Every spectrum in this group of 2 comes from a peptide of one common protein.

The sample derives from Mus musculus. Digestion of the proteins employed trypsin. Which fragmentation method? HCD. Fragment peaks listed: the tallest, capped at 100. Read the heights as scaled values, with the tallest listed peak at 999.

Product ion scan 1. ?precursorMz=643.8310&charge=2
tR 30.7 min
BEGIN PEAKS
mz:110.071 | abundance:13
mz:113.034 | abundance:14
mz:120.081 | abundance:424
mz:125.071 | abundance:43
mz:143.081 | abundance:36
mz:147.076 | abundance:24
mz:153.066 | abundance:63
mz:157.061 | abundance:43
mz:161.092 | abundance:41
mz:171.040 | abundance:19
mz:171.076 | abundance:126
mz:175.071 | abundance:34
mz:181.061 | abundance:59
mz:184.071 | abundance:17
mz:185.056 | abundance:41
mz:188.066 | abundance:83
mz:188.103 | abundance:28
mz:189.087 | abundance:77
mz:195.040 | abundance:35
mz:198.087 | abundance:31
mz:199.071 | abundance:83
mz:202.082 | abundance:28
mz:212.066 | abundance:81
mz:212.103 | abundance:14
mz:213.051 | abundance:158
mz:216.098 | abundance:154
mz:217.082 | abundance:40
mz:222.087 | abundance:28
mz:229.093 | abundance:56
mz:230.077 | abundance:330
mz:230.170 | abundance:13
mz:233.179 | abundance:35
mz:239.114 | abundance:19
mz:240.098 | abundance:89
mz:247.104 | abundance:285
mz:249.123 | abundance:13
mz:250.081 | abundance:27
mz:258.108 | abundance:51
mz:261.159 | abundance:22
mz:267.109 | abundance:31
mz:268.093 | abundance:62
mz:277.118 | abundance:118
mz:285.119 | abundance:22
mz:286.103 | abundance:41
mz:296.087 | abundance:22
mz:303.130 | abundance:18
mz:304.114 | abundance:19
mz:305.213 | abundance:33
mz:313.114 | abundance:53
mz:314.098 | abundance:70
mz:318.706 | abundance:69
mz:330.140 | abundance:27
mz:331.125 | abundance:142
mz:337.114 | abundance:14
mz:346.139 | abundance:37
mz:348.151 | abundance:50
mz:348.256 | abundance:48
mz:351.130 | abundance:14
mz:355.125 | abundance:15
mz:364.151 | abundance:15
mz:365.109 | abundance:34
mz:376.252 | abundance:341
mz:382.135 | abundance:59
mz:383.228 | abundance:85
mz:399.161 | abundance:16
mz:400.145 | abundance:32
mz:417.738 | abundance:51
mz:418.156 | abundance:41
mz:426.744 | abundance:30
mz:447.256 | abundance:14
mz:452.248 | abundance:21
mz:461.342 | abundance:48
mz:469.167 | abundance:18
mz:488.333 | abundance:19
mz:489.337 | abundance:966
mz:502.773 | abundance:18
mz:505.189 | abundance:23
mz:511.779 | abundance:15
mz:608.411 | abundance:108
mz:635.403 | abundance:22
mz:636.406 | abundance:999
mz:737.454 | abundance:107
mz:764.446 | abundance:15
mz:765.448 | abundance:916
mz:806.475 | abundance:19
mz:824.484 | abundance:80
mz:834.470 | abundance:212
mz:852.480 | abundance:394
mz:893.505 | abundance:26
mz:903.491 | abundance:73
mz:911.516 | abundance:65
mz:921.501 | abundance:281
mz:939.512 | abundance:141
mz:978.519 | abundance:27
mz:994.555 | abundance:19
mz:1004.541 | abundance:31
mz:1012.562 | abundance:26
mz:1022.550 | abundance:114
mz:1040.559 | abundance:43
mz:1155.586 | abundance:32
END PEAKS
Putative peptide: [TMTpro]-ALFESSTNN
Certainty: 0.99
Next best: none in contention
Assignments: 120.081 imm F, 147.076 internal SS-CO, 157.061 internal SS-H2O, 161.092 internal ST-CO, 171.076 internal ST-H2O, 175.071 internal SS, 188.103 internal TN-CO, 189.087 internal ST, 198.087 internal TN-H2O, 199.071 internal ES-H2O, 216.098 internal TN, 217.082 internal ES, 229.093 y2-H2O, 230.077 y2-NH3, 247.104 y2, 249.123 internal FE-CO, 261.159 internal LF, 277.118 internal FE, 285.119 internal STN-H2O, 286.103 internal ESS-H2O, 303.130 internal STN, 304.114 internal ESS, 305.213 intact tag, 330.140 y3-H2O, 331.125 y3-NH3, 346.139 internal FES-H2O, 348.151 y3, 348.256 a1, 364.151 internal FES, 376.252 b1, 418.156 y4-NH3, 461.342 a2, 489.337 b2, 505.189 y5-NH3, 608.411 a3, 636.406 b3, 737.454 a4, 765.448 b4, 824.484 a5, 834.470 b5-H2O, 852.480 b5, 911.516 a6, 921.501 b6-H2O, 939.512 b6, 1012.562 a7, 1022.550 b7-H2O, 1040.559 b7

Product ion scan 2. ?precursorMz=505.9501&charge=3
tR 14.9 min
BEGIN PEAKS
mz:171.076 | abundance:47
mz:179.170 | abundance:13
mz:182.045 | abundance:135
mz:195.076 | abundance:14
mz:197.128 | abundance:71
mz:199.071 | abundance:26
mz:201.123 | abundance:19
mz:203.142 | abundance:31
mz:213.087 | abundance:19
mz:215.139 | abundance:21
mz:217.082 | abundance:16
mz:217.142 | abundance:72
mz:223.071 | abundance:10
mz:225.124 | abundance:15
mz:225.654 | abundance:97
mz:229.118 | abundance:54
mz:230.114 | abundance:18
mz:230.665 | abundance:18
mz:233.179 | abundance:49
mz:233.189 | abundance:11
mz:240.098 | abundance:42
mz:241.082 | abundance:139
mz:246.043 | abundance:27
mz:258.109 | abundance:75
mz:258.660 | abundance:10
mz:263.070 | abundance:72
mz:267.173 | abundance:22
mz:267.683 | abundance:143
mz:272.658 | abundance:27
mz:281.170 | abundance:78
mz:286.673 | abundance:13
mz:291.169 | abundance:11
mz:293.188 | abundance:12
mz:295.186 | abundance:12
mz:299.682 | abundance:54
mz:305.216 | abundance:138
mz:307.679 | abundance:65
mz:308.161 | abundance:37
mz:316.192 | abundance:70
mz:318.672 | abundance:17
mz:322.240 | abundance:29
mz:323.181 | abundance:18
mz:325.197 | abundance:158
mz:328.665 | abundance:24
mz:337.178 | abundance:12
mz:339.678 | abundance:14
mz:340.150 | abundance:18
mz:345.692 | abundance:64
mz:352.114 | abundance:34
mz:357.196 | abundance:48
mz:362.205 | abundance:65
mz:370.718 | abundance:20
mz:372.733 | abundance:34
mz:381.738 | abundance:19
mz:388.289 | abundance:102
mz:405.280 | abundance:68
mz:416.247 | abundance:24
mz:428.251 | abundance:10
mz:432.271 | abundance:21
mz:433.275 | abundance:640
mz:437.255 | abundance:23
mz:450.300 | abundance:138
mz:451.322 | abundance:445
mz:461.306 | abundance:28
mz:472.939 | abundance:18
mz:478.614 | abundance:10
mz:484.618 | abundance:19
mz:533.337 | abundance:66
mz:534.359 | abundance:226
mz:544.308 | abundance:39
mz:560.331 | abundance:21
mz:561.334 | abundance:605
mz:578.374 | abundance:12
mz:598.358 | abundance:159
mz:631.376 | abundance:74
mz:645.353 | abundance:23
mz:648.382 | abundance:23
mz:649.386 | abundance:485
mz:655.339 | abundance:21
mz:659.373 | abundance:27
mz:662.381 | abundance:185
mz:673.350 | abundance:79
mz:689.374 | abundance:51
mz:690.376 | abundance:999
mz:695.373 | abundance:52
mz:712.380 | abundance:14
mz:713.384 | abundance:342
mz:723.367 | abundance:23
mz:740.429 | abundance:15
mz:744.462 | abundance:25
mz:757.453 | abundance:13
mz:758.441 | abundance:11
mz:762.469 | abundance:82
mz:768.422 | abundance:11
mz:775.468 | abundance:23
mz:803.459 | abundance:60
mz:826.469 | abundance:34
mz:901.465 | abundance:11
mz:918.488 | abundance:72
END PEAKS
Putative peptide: [TMTpro]-QQEIDM[Oxidation]K[TMTpro]
Certainty: 0.99
Next best: none in contention
Assignments: 201.123 internal ID-CO, 229.118 internal ID, 230.114 internal QE-CO, 240.098 internal QE-H2O, 258.109 internal QE, 263.070 internal DM[Oxidation], 267.683 y2-CH4SO^2+, 291.169 y2-NH3^2+, 299.682 y2^2+, 305.216 intact tag, 325.197 y3-CH4SO^2+, 357.196 y3^2+, 405.280 a1, 433.275 b1, 451.322 y1, 484.618 precursor-CH4SO^3+, 533.337 a2, 534.359 y2-CH4SO, 544.308 b2-NH3, 561.334 b2, 598.358 y2, 649.386 y3-CH4SO, 662.381 a3, 673.350 b3-NH3, 690.376 b3, 695.373 y3-H2O, 713.384 y3, 762.469 y4-CH4SO, 775.468 a4, 803.459 b4, 826.469 y4, 901.465 b5-NH3, 918.488 b5

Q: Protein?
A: Unconventional myosin-VI (Myo6, Q64331).

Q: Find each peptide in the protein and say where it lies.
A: ALFESSTNN (619-627), QQEIDMK (1136-1142).

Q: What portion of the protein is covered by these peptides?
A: Sequence coverage is 1% (16 of 1262 residues).